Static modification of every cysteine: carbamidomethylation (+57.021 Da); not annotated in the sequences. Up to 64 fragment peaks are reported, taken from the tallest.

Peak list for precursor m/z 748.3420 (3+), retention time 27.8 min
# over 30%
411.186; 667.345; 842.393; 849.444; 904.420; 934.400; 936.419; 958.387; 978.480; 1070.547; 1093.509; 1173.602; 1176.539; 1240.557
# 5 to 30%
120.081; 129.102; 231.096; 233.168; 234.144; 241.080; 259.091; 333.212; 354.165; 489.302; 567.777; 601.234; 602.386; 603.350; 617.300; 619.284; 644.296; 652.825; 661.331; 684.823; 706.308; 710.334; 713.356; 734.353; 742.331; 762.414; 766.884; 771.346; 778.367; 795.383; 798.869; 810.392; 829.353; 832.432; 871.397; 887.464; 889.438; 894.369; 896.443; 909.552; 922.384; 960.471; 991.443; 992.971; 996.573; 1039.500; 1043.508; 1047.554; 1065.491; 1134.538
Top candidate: EELGMSLDKM[Oxidation]DESCLGVVSK - near certain, 99%
PTMs: oxidation on M10
Chemical formula: C91H155N23O36S3
Precursor mass error: -5.6 ppm
Bond coverage: 15 of 19
Protein match: Uncharacterized protein (PPAR00522_LOCUS17685, A0A7S0VJG3)
Location: 338-357
Order not fixed by the main ion series: G4-M5, G16-V17, S19-K20
Peaks accounted for:
129.102  y1-H2O
231.096  a2
234.144  y2
241.080  b2-H2O
259.091  b2
333.212  y3
354.165  b3-H2O
411.186  b4-H2O
489.302  y5
602.386  y6
652.825  y12-CH4SO 2+
684.823  y12 2+
710.334  y13-CH4SO 2+
742.331  y13 2+
762.414  y7
766.884  y14-CH4SO 2+
798.869  y14 2+
810.392  y15-CH4SO 2+
832.432  y8-NH3
842.393  y15 2+
849.444  y8
904.420  y17-CH4SO 2+
936.419  y17 2+
960.471  y9-H2O
978.480  y9
992.971  y18 2+
1093.509  y10
1240.557  y11
Likely interfering peptide: YGHNEIDEPM[Oxidation]FTQPLM[Oxidation]YK/3 at m/z 749.00, with b5 601.234, y5 667.345, y7 896.443, b8 958.387

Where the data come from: Organism of origin: Polytomella sp. SAG 198.80. The sample: strain: SAG 198.80; material: cells; medium: HBP medium with butyrate (1 gC/L); time: exponential growth phase. The proteins underwent trypsin digestion. Instrument used: Q Exactive HF.